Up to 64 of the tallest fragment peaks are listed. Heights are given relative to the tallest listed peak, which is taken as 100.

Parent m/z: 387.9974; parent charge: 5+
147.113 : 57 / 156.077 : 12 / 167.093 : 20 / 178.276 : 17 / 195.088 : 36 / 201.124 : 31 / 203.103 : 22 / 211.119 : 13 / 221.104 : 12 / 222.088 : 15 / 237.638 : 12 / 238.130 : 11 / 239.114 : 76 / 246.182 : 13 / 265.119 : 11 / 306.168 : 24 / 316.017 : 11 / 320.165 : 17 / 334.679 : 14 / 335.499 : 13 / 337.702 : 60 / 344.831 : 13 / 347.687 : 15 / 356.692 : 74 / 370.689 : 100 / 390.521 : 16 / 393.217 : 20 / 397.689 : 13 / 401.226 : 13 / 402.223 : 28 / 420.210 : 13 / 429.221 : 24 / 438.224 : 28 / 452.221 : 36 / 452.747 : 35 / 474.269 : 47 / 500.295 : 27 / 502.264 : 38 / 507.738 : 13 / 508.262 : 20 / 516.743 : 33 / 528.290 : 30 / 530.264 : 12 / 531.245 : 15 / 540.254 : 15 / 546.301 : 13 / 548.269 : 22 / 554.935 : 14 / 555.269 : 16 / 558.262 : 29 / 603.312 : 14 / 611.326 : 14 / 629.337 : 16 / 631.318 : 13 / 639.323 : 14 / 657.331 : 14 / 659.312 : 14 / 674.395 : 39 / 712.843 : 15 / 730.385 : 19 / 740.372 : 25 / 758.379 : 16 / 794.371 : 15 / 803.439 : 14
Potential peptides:
#1 THHRAHYETEGSRGAVK [99%]
Theoretical neutral mass: 1934.9460 Da | Matched intensity: 45% | Bond coverage: 9 of 16 | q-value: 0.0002
Fragment matches: y1 = 147.113, a2 = 211.119, b2-H2O = 221.104, b2 = 239.114, y2 = 246.182, y7^2+ = 337.702, b8^3+ = 344.831, b6^2+ = 370.689, y8-H2O^2+ = 393.217, y8^2+ = 402.223, b7^2+ = 452.221, y9^2+ = 452.747, internal HHRA = 502.264, b8-H2O^2+ = 507.738, y10-H2O^2+ = 508.262, b8^2+ = 516.743, b9-H2O^2+ = 558.262, b5 = 603.312, y7 = 674.395, b6 = 740.372, y8 = 803.439

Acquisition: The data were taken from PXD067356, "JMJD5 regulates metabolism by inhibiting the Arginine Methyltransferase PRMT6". Species in the dataset: Homo sapiens and Mus musculus. Conditions of this sample: genotype: JMJD5 wild type. Digest: trypsin. Spectra were acquired by HCD fragmentation; the instrument was Orbitrap Fusion Lumos.